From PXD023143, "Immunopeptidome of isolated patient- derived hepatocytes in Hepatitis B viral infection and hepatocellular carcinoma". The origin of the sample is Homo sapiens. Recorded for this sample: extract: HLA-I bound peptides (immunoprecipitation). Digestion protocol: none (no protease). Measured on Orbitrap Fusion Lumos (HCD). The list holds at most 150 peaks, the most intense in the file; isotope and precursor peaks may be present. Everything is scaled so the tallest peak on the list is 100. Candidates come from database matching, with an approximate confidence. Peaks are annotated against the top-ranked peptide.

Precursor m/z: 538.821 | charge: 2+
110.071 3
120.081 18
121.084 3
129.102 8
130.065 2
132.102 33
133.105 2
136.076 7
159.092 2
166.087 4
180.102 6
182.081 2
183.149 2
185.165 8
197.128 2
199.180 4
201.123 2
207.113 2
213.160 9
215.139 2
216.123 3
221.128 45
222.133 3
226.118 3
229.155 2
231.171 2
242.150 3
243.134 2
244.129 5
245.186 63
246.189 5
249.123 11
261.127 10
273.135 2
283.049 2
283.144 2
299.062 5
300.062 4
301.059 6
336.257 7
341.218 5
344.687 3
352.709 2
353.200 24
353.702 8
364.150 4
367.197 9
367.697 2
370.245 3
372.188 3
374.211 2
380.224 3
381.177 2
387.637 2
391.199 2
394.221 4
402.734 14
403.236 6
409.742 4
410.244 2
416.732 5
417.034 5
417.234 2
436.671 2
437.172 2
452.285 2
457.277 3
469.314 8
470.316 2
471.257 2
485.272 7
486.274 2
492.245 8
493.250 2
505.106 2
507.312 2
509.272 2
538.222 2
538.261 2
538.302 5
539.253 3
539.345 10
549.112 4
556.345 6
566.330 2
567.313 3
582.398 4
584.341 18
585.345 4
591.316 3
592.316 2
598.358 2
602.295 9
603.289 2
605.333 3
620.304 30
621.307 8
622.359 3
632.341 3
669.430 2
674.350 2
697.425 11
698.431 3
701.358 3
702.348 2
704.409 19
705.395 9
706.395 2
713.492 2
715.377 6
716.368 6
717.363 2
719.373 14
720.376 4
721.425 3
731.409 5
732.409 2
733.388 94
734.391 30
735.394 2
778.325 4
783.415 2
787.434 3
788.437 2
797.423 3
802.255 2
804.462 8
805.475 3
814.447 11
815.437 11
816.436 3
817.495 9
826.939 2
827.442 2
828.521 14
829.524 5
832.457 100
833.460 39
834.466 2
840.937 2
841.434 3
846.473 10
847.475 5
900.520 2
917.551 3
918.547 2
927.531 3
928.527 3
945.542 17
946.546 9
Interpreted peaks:
132.102	y1
245.186	y2
713.492	y6
828.521	y7
249.123	b2
364.150	b3
492.245	b4
620.304	b5
733.388	b6
367.197	b6++
832.457	b7
416.732	b7++
945.542	b8
602.295	b5-H2O
715.377	b6-H2O
716.368	b6-NH3
814.447	b7-H2O
815.437	b7-NH3
927.531	b8-H2O
221.128	a2
705.395	a6
804.462	a7
917.551	a8
185.165	int. IV-CO
213.160	int. IV
242.150	int. QI
244.129	int. DK
341.218	int. QIV
370.245	int. KQI
372.188	int. DKQ
391.199	int. FDK
469.314	int. KQIV
485.272	int. DKQI
120.081	imm(F)
121.084	imm(F) isotope
133.105	y1 isotope
222.133	a2 isotope
246.189	y2 isotope
367.697	b6++ isotope
417.234	b7++ isotope
470.316	int. KQIV isotope
486.274	int. DKQI isotope
493.250	b4 isotope
621.307	b5 isotope
706.395	a6 isotope
734.391	b6 isotope
735.394	b6 2nd isotope
816.436	b7-NH3 isotope
829.524	y7 isotope
833.460	b7 isotope
834.466	b7 2nd isotope
918.547	a8 isotope
928.527	b8-H2O isotope
946.546	b8 isotope
Suggested sequence: TFDKQIVLL
Confidence: very high
Lower-ranked matches: -
Modified residues: none; Calculated monoisotopic mass: 1075.6277 Da; Explained intensity: 64%; From protein: Coagulation factor V (F5, P12259); Observed mass: 1075.627 Da; Order not shown by the fragments: T1-F2